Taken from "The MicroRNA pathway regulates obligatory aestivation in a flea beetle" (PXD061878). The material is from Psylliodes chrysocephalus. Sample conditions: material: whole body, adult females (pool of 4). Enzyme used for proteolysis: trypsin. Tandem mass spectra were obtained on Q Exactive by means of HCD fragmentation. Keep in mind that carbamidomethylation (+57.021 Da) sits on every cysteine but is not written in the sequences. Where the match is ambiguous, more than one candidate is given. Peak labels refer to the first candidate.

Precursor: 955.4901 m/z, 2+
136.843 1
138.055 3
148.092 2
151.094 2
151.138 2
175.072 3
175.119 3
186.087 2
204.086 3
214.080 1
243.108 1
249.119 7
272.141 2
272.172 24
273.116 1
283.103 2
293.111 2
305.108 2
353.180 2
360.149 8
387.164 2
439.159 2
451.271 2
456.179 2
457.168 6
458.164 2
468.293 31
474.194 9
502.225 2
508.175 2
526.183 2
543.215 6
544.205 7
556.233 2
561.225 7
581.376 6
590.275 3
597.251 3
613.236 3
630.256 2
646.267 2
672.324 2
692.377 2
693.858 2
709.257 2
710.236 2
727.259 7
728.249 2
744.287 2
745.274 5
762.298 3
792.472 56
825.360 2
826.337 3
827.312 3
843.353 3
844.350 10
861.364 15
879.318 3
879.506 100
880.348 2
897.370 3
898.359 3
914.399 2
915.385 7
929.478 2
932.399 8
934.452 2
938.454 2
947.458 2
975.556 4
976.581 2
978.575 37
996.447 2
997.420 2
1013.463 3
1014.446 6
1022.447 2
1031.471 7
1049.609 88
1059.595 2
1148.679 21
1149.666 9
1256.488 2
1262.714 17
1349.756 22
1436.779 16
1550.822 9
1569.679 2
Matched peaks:
- b2, 175.072
- y1, 175.119
- int GQ, 186.087
- b3-H2O, 214.080
- int QN, 243.108
- y2, 272.172
- b4, 360.149
- int SGQN, 387.164
- y4-NH3, 451.271
- b5-H2O, 456.179
- b5-NH3, 457.168
- y4, 468.293
- b5, 474.194
- b6-H2O, 543.215
- b6-NH3, 544.205
- b6, 561.225
- y5, 581.376
- b7-H2O, 630.256
- b8-H2O, 744.287
- b8-NH3, 745.274
- b8, 762.298
- y7, 792.472
- b9-H2O, 843.353
- b9-NH3, 844.350
- b9, 861.364
- y8, 879.506
- b10-H2O, 914.399
- b10-NH3, 915.385
- b10, 932.399
- y9, 978.575
- b11-H2O, 1013.463
- b11-NH3, 1014.446
- b11, 1031.471
- y10, 1049.609
- y11, 1148.679
- y12, 1262.714
- y13, 1349.756
- y14, 1436.779
- y15, 1550.822
Putative IDs:
1. SSGQNSSNVAVSPNLPVPR | 99%
Mods: none; Formula: C79H132N26O29; Calculated monoisotopic mass: 1908.9654 Da; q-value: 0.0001; Source protein: PDZ and LIM domain protein Zasp (PSYICH_LOCUS8488, A0A9P0CZ39); Protein positions: 556-574; Neutral mass: 1908.966 Da